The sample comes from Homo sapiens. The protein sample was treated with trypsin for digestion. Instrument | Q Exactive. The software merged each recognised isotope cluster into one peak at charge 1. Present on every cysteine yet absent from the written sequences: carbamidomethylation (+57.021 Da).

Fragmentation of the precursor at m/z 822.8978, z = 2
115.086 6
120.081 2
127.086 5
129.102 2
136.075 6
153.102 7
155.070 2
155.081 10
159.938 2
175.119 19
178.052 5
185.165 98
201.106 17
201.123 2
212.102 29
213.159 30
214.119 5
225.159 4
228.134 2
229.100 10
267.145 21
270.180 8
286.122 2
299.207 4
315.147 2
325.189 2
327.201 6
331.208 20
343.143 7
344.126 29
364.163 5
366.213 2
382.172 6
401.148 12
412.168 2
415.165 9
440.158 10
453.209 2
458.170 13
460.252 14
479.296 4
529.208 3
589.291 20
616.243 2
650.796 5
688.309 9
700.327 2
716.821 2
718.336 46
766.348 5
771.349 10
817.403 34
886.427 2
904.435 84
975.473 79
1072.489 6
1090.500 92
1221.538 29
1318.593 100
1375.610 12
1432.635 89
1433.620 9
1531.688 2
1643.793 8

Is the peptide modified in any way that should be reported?
No.

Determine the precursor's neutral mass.
Taking the proton mass 1.00728 off the m/z and then multiplying by 2 gives 1643.781 Da.

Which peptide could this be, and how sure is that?
LVGGPMDASVEEEGVR, firm, 99%

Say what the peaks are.
127.086 = int(GP-CO); 155.081 = int(GP); 175.119 = y1; 185.165 = a2; 201.106 = int(PM-CO); 212.102 = int(GGP); 213.159 = b2; 214.119 = int(VGG); 229.100 = int(PM); 270.180 = b3; 286.122 = int(GPM); 299.207 = a4; 327.201 = b4; 331.208 = y3; 343.143 = int(GGPM); 344.126 = int(PMD); 401.148 = int(GPMD); 415.165 = int(PMDA); 460.252 = y4; 589.291 = y5; 650.796 = y12-H2O^2; 688.309 = y13^2; 700.327 = y6-H2O; 716.821 = y14^2; 718.336 = y6; 766.348 = y15^2; 817.403 = y7; 886.427 = y8-H2O; 904.435 = y8; 975.473 = y9; 1072.489 = y10-H2O; 1090.500 = y10; 1221.538 = y11; 1318.593 = y12; 1375.610 = y13; 1432.635 = y14

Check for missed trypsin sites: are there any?
Missed cleavages: none.

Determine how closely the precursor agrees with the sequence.
Calc. m/z 822.8985, error -0.9 ppm.

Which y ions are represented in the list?
y1, y3, y4, y5, y6, y7, y8, y9, y10, y11, y12, y13, y14 and y15.